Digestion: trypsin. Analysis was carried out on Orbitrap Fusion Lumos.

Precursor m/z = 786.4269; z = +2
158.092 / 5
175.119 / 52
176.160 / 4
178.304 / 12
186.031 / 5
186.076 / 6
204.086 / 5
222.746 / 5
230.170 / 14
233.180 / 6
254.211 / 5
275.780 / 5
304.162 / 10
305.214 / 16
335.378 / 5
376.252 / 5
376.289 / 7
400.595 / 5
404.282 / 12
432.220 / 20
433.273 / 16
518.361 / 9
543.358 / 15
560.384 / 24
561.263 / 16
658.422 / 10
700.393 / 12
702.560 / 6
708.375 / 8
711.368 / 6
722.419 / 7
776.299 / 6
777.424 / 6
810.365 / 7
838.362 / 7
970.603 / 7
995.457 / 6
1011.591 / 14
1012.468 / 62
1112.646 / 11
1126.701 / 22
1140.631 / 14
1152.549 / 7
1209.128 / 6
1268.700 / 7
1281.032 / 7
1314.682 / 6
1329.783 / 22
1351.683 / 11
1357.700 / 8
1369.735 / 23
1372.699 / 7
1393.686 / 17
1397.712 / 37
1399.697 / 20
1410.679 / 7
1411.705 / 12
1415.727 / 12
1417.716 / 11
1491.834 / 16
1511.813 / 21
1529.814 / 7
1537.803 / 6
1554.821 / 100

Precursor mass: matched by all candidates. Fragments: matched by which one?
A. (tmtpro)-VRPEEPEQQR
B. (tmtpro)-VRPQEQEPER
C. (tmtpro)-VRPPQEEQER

Option: C; peptide: (tmtpro)-VRPPQEEQER.

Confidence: firm
Explained peaks: [(158.092, "y1-NH3"), (175.119, "y1"), (304.162, "y2"), (305.214, "whole tag"), (376.289, "a1"), (404.282, "b1"), (432.220, "y3"), (543.358, "b2-NH3"), (560.384, "b2"), (561.263, "y4"), (777.424, "precursor-H2O++"), (1011.591, "b6"), (1012.468, "y8"), (1112.646, "a7"), (1140.631, "b7"), (1268.700, "b8")]